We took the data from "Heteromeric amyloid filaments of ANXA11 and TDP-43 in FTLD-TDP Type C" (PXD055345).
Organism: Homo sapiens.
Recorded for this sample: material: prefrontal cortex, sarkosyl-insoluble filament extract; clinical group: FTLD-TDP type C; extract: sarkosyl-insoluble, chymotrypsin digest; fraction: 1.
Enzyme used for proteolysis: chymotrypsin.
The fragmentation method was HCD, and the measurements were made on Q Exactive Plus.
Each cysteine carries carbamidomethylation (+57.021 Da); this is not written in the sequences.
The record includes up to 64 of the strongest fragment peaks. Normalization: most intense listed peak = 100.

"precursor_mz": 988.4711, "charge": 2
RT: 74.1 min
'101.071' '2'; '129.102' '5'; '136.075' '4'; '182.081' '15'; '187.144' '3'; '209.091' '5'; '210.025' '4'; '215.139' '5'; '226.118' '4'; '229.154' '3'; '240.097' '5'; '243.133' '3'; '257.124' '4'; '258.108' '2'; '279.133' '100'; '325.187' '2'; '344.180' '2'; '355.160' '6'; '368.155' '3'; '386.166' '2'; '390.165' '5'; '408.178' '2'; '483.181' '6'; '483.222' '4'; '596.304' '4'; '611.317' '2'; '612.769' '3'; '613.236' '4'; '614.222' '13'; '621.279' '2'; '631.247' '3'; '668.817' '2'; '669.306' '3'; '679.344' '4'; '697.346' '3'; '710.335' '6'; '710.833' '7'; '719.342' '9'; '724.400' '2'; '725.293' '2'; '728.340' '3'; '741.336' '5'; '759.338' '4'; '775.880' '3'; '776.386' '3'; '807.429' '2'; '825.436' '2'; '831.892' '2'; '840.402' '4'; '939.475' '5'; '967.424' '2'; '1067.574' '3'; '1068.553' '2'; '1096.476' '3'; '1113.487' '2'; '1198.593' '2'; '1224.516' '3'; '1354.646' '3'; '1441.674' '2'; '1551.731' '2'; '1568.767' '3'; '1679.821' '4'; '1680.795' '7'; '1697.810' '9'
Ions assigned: {"182.081": "y1 +Y", "279.133": "y2 +P", "408.178": "y3 +E", "257.124": "b2 +QQ", "386.166": "b3 +E", "631.247": "b5 +NM", "759.338": "b6 +K", "1113.487": "b9 +PQE", "621.279": "b10²⁺ +Q", "1354.646": "b11 +L", "728.340": "b12²⁺ +T", "1568.767": "b13 +L", "1697.810": "b14 +E", "390.165": "y3-H2O", "240.097": "b2-NH3", "368.155": "b3-H2O", "483.181": "b4-NH3", "613.236": "b5-H2O", "614.222": "b5-NH3", "741.336": "b6-H2O", "967.424": "b8-NH3", "1096.476": "b9-NH3", "1224.516": "b10-NH3", "612.769": "b10-NH3²⁺", "668.817": "b11-H2O²⁺", "669.306": "b11-NH3²⁺", "719.342": "b12-H2O²⁺", "1551.731": "b13-NH3", "775.880": "b13-H2O²⁺", "1680.795": "b14-NH3", "840.402": "b14-H2O²⁺", "101.071": "a1", "187.144": "int. LT-CO", "215.139": "int. LT", "226.118": "int. PQ", "243.133": "int. LE", "258.108": "int. QE", "344.180": "int. TLE", "355.160": "int. PQE", "596.304": "int. PQEQL", "697.346": "int. PQEQLT", "136.075": "immonium Y", "776.386": "b13-H2O²⁺ iso1"}
Shortlist: {"QQENMKPQEQLTLEPY": "very high"}
Modified residues: none
Calculated monoisotopic mass: 1974.9357 Da
Intensity explained: 80%
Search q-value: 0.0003
Species: Homo sapiens